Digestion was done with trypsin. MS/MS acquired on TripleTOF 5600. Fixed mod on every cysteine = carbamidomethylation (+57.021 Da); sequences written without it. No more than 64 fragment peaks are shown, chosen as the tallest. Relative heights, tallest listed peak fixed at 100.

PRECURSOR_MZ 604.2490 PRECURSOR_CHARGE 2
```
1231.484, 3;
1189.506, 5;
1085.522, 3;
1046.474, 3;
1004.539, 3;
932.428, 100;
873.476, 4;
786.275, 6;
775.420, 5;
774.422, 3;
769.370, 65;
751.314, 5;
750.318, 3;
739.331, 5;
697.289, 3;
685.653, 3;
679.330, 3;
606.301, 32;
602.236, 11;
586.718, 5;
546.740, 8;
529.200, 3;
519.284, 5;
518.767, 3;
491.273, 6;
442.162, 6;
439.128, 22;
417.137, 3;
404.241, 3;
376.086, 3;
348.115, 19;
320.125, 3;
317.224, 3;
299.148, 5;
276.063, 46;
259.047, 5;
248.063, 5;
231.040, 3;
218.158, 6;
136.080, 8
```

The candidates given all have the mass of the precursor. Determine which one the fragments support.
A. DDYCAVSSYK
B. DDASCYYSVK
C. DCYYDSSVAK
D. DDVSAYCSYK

Select C (DCYYDSSVAK). Matched b and y ion counts: 1 for A, 1 for B, 8 for C and 1 for D.

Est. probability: 99%
Annotation: b2 (276.063) | y3 (317.224) | y4 (404.241) | b3 (439.128) | internal YYD (442.162) | y5 (491.273) | y9^2 (546.740) | y6 (606.301) | y7 (769.370) | y8 (932.428)